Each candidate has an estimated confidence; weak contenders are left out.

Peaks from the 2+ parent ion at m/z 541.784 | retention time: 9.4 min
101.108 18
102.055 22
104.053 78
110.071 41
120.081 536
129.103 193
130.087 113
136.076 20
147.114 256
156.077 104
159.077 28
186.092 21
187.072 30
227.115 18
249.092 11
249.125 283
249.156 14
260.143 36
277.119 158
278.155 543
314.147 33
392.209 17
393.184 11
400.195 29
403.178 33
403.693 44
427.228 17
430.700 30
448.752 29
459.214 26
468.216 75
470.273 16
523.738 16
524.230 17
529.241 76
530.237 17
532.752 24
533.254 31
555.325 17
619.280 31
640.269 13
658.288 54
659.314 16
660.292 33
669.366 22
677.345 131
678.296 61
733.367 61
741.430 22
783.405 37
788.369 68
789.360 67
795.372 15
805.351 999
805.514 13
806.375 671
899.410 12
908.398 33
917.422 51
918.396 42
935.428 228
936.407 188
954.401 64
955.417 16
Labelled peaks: {"156.08": "y1", "110.07": "immonium H", "783.41": "y7", "314.15": "y3", "187.07": "b2", "448.75": "y8++", "159.08": "a2", "669.37": "y6", "102.06": "immonium E", "227.12": "y2", "101.11": "immonium K", "427.23": "y4", "555.33": "y5", "392.21": "y7++"}
Top candidate: GELNNKISAH - very likely
Molecular formula: C45H75N15O16; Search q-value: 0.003; Protein match: Phosphoribosylaminoimidazole-succinocarboxamide synthase (purC, A0A1M6IVI9); Measured neutral mass: 1081.553 Da; Peptide ends: one end was not made by the enzyme

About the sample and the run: The specimen is from Desulfofundulus sp. TPOSR. The sample: strain: TPOSR (DSM 110707); genome: GCF_011393055.1; material: cells; treatment: methanol (20 mM) as electron donor; time: mid-exponential phase. Peptides were produced with trypsin as the protease. Acquisition details: instrument Orbitrap Exploris 480, fragmentation HCD.